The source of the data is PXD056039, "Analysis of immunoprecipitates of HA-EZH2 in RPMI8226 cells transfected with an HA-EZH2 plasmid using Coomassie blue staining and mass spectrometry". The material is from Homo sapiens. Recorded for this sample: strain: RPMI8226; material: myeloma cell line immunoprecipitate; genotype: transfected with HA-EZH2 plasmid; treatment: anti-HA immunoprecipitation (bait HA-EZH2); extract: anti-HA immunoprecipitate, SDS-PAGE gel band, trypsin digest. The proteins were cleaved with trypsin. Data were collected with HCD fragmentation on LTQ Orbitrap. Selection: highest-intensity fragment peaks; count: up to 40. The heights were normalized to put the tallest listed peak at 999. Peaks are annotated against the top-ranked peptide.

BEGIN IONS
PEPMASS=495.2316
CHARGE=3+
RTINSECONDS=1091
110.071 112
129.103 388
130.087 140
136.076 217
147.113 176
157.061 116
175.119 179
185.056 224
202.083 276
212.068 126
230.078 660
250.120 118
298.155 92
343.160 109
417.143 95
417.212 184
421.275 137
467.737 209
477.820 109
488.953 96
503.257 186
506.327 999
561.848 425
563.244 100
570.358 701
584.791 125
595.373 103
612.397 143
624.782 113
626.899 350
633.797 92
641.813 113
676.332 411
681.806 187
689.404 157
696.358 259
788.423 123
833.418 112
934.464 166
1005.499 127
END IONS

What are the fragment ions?
147.113  y1 +K
696.358  y6
833.418  y7 +H
417.212  y7++
934.464  y8 +T
467.737  y8++
1005.499  y9 +A
503.257  y9++
584.791  y10++ +Y
641.813  y11++ +N
202.083  b2 +SN
129.103  y1-H2O
130.087  y1-NH3
185.056  b2-NH3
110.071  imm(H)
136.076  imm(Y)

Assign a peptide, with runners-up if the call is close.
SNNYATHYAESVK
Confidence in the match: confident

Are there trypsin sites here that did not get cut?
None present.

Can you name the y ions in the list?
y1, y6, y7, y8, y9, y10 and y11.